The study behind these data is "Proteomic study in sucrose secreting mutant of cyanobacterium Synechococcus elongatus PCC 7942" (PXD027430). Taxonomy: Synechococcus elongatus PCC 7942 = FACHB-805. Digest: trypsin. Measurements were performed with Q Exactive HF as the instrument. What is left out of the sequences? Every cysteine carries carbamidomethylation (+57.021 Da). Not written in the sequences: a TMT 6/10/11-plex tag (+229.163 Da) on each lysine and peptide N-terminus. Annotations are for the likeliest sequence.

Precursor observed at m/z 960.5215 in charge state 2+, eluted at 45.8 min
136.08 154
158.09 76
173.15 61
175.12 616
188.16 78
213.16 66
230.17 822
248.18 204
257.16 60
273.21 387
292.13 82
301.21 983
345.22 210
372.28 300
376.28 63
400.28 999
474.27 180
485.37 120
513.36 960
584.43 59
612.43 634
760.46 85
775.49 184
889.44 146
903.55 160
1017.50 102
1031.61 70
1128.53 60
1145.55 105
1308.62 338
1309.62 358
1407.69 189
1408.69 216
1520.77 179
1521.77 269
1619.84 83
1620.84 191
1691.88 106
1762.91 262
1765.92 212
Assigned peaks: {"y(1)": 175.12, "y(3)": 345.22, "y(4)": 474.27, "y(8)": 889.44, "y(9)": 1017.50, "y(10)": 1145.55, "y(11)": 1308.62, "y(12)": 1407.69, "y(13)": 1520.77, "y(14)": 1619.84, "b(1)": 301.21, "b(2)": 400.28, "b(3)": 513.36, "b(4)": 612.43, "b(5)": 775.49, "b(6)": 903.55, "b(7)": 1031.61, "y(1)-NH3": 158.09, "y(2)-NH3": 257.16, "y(10)-NH3": 1128.53, "a(1)": 273.21, "a(2)": 372.28, "a(3)": 485.37, "a(4)": 584.43, "internal-VL": 213.16, "internal-YQ": 292.13, "immonium Y": 136.08, "intact tag": 230.17, "y(11) isotope": 1309.62, "y(12) isotope": 1408.69, "y(13) isotope": 1521.77}
Likeliest peptide: AVLVYQQGQTEEAVR
Posterior probability: 0.99
Other candidates: none in contention
Precursor mass error: -1.6 ppm
Matched intensity: 88%
Bond coverage: 10 of 14
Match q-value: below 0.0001
Precursor neutral mass: 1919.028 Da
Residues the ladder does not order: G8-E11, A13-V14